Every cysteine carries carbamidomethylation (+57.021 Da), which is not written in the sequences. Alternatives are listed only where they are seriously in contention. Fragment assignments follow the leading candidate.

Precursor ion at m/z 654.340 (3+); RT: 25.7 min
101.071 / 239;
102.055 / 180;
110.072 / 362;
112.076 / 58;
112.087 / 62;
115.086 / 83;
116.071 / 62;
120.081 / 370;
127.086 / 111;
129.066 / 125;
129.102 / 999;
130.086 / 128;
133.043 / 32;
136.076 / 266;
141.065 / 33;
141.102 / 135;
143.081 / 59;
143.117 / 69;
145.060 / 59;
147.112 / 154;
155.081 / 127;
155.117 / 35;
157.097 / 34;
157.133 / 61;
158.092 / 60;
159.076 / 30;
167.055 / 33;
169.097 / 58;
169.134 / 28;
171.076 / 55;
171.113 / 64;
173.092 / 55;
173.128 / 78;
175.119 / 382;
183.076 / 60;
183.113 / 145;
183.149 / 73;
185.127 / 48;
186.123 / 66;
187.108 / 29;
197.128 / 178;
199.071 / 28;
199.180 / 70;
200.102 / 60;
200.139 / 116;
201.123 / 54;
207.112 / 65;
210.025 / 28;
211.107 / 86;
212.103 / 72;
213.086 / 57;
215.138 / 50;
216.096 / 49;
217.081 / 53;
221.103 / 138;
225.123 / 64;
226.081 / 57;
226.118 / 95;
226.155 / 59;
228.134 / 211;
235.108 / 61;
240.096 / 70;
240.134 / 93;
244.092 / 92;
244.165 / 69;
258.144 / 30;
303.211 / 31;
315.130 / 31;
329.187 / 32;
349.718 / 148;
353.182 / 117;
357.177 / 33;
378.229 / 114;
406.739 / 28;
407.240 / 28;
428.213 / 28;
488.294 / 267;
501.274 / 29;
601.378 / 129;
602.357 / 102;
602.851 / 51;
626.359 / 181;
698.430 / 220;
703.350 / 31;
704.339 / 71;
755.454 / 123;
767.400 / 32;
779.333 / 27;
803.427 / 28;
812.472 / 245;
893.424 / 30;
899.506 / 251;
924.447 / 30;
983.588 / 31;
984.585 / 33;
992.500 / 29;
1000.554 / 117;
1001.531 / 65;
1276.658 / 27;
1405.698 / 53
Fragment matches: 175.119 -> y1 +R, 303.211 -> y2 +K, 488.294 -> y4 +GQ, 601.378 -> y5 +L, 698.430 -> y6 +P, 349.718 -> y6²⁺, 755.454 -> y7 +G, 378.229 -> y7²⁺, 812.472 -> y8 +G, 406.739 -> y8²⁺, 899.506 -> y9 +S, 1000.554 -> y10 +T, 1276.658 -> y12 +EF, 1405.698 -> y13 +E, 703.350 -> y13²⁺, 767.400 -> y14²⁺ +K, 228.134 -> b2 +LN, 357.177 -> b3 +E, 428.213 -> b4 +A, 158.092 -> y1-NH3, 211.107 -> b2-NH3, 200.139 -> a2, 329.187 -> a3, 212.103 -> int. GGP, 315.130 -> int. NEA, 101.071 -> Q immonium, 102.055 -> E immonium, 112.087 -> R-NH3 immonium, 120.081 -> F immonium, 407.240 -> y8²⁺+i
Proposed peptide: LNEAKEEFTSGGPLGQKR (prob. 99%)
Formula: C84H137N25O29 | Source protein: Platelet-activating factor acetylhydrolase IB subunit beta (PAFAH1B1, P43034) | Protein positions: 72-89 | Precursor neutral mass: 1959.998 Da | Order not fixed by the main ion series: L1-N2, E7-F8, G15-Q16

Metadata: organism=Homo sapiens. The study maps proteome changes in primary human peripheral blood mononuclear cells after inflammatory stimulation and after additional treatment with the anti-inflammatory drug dexamethasone. This dataset holds only the cytoplasmic protein fractions of stimulated, dexamethasone-treated cells from three donors, each measured in several runs. Sample conditions: material: peripheral blood mononuclear cells; treatment: inflammatory stimulation plus dexamethasone; extract: cytoplasmic proteins. Protein digestion was performed with trypsin. Fragmented using HCD.